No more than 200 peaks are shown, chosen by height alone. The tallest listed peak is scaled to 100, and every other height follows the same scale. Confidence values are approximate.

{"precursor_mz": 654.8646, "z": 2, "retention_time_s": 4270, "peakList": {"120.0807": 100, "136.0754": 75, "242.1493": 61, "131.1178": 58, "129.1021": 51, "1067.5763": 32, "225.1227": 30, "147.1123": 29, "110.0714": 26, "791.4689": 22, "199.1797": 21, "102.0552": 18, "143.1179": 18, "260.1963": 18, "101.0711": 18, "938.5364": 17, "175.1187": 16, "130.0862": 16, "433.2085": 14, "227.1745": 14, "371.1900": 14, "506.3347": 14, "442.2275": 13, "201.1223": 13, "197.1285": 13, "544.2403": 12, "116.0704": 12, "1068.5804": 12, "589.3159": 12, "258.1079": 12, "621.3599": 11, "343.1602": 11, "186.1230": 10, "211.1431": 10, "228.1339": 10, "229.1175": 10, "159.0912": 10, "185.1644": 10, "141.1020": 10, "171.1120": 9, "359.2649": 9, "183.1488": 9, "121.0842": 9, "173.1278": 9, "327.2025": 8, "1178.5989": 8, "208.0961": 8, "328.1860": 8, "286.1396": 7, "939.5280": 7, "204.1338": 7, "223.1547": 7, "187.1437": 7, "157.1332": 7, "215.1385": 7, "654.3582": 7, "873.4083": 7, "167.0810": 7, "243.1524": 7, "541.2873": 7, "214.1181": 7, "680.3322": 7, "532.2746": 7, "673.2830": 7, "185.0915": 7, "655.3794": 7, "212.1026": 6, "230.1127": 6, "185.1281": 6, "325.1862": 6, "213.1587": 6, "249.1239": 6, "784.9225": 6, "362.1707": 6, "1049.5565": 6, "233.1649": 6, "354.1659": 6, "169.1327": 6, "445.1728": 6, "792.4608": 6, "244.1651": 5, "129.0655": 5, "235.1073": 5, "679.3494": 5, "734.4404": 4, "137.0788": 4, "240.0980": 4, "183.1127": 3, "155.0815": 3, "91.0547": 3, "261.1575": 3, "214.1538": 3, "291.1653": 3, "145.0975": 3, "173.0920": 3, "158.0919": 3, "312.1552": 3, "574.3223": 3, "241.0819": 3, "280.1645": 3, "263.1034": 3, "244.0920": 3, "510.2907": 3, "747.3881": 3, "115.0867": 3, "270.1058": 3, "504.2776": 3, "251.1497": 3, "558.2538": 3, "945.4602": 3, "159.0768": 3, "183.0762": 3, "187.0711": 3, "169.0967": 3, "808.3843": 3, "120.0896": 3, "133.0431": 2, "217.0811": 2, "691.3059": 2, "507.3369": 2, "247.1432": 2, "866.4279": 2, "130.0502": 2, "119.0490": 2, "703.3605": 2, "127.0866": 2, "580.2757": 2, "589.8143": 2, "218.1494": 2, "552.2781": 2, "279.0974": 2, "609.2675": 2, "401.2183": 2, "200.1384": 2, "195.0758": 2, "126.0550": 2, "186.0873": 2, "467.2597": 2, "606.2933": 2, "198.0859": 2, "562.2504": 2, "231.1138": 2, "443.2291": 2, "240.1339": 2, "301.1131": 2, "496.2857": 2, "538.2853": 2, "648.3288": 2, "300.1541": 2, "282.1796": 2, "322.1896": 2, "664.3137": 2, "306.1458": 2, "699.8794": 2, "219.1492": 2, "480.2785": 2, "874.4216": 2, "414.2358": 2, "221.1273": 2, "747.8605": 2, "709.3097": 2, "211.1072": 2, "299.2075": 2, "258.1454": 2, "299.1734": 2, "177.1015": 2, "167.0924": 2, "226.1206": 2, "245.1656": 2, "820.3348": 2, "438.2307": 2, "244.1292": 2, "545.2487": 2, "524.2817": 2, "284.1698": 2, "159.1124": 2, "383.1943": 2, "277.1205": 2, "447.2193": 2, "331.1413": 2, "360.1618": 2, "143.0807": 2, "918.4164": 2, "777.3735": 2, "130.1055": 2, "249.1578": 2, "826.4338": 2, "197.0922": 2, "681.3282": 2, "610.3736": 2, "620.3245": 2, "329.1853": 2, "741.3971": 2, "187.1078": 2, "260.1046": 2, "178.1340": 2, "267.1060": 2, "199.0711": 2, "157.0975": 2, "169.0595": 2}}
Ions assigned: 147.1123 y1 +K, 260.1963 y2 +L, 359.2649 y3 +V, 506.3347 y4 +F, 621.3599 y5 +D, 734.4404 y6 +L, 791.4689 y7 +G, 938.5364 y8 +F, 1067.5763 y9 +E, 242.1493 b2 +LQ, 371.1900 b3 +E, 129.1021 y1-18, 130.0862 y1-17, 1049.5565 y9-18, 1178.5989 y10-17, 589.3159 y10-18^2, 225.1227 b2-17, 354.1659 b3-17, 558.2538 b5-17, 214.1538 a2, 286.1396 int. GLD, 362.1707 int. DFV, 433.2085 int. FGLD, 101.0711 immonium Q, 102.0552 immonium E, 120.0807 immonium F, 121.0842 immonium F M+1, 130.1055 y1-18 M+1, 243.1524 b2 M+1, 507.3369 y4 M+1, 589.8143 y10-18^2 M+1, 1068.5804 y9 M+1
Sequence: LQEFGLDFVLK
How sure: 99%
Modifications: none
Elemental formula: C63H97N13O17
Mass error: +1.6 ppm
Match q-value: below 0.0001
Protein: Uncharacterized protein (PHATRDRAFT_48895, B7G8S0)
Residues: 484-494
Taxon: Phaeodactylum tricornutum
Order taken from the database: L1-Q2

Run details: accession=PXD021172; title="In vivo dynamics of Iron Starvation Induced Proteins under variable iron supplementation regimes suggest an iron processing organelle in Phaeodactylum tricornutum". The sample was taken from Phaeodactylum tricornutum. Experimental condition: material: cells. Digestion protease: trypsin. The peptides were measured on Q Exactive Plus.